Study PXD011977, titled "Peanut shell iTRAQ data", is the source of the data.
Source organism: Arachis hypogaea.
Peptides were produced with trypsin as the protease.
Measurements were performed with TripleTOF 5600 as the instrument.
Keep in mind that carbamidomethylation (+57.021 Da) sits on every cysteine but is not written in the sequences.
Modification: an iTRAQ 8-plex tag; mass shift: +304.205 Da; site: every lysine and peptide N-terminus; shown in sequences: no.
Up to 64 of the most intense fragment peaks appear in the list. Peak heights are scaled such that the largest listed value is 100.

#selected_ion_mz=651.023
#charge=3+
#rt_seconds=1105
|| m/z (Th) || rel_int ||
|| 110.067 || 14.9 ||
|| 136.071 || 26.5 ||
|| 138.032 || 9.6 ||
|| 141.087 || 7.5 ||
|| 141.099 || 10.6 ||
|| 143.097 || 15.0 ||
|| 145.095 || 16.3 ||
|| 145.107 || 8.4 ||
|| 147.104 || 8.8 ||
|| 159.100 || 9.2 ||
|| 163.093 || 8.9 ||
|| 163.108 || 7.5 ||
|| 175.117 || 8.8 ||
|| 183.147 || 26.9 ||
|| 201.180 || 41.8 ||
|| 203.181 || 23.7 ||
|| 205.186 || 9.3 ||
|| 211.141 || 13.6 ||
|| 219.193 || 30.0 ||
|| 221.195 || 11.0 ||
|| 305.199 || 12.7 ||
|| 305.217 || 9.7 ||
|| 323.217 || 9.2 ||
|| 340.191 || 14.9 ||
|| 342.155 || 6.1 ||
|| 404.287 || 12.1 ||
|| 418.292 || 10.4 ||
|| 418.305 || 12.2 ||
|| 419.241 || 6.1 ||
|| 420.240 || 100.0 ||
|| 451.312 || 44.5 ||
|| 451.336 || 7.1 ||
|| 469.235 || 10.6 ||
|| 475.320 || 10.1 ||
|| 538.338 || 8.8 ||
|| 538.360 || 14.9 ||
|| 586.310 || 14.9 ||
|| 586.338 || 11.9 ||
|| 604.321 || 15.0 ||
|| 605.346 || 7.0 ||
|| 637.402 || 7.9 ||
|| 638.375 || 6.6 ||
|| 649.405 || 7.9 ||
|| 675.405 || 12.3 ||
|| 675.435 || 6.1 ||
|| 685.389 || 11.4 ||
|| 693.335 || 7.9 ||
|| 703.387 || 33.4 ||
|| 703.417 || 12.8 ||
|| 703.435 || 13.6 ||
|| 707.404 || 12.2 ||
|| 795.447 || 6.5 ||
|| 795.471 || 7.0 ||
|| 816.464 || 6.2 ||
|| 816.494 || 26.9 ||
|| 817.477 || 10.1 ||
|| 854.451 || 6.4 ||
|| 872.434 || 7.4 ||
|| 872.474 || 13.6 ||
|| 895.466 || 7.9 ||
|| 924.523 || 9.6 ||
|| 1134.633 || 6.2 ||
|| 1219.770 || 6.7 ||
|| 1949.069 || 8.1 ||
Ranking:
1. IGYSM[Oxidation]IADAEEK [good]
Modified residues: oxidation on M5 | Chemical formula: C71[13C]14H139N19[15N]2O28S | Theoretical neutral mass: 1950.0230 Da | Share of listed intensity explained: 12% | Backbone bonds with an ion: 6 of 11 | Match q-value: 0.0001
Assigned peaks:
| m/z | ion |
|---|---|
| 451.312 | y1 |
| 895.466 | y5 |
| 418.292 | b1 |
| 475.320 | b2 |
| 638.375 | b3 |
| 872.434 | b5 |
| 707.404 | b4-H2O |
| 854.451 | b5-H2O |